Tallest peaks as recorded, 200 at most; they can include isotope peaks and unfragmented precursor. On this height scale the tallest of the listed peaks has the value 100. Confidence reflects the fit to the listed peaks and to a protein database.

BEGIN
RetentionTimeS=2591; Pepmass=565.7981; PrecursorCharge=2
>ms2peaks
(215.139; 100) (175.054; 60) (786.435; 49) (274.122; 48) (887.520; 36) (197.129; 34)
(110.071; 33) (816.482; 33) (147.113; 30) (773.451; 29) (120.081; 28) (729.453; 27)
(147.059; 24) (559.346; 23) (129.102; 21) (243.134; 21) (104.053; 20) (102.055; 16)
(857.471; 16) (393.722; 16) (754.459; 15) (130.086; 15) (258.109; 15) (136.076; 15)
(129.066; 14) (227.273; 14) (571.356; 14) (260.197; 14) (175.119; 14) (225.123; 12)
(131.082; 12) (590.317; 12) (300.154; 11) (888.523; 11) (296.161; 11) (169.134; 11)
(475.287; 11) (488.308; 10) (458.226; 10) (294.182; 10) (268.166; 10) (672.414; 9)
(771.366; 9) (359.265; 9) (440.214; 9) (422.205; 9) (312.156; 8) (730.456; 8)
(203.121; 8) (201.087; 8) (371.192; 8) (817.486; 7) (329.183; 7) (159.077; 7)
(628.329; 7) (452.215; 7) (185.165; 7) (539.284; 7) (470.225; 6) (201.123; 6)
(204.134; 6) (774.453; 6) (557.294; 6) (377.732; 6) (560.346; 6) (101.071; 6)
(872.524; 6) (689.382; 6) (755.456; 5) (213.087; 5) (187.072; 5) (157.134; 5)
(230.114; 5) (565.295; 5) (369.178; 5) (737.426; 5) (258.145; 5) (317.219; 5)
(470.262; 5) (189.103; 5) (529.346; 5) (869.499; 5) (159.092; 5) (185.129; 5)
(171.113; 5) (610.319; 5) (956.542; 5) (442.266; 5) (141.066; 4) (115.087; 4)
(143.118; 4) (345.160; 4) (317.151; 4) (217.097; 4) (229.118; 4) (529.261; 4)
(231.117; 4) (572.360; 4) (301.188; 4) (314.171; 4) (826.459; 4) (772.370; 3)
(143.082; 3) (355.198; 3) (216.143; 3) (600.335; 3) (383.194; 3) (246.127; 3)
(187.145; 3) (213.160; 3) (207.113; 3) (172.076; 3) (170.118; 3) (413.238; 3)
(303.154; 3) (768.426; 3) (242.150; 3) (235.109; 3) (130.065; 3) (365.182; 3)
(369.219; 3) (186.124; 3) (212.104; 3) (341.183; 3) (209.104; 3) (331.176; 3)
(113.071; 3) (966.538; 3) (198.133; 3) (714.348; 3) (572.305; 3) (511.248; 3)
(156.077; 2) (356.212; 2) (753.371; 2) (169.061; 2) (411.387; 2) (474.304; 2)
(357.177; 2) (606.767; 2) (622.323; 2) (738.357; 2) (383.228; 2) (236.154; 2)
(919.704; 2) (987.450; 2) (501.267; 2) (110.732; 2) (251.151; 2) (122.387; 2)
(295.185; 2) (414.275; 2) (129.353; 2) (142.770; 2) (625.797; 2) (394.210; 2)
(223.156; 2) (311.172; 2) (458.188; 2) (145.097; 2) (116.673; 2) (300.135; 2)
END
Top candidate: (carb)-MVAPVDGTIGK (90%)
Elemental formula: C48H83N13O16S; Bond coverage: 9 of 10; Measured neutral mass: 1129.582 Da
Ion assignments: imm. M (104.053), y1-18 (129.102), y1-17 (130.086), a1 (147.059), y1 (147.113), b1 (175.054), y2-18 (186.124), y2 (204.134), a2 (246.127), internal VAP (268.166), b2 (274.122), internal PVD (312.156), y3 (317.219), internal GTIG (329.183), b3 (345.160), internal PVDG (369.178), internal APVD (383.194), y8^2 (393.722), internal PVDGT (470.225), y10-17^2 (470.262), y5 (475.287), y6-18 (572.305), y6 (590.317), y7 (689.382), y8-18 (768.426), y8 (786.435), y9 (857.471), y10 (956.542)

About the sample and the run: The protein sample was treated with trypsin for digestion. Fragmentation used: HCD.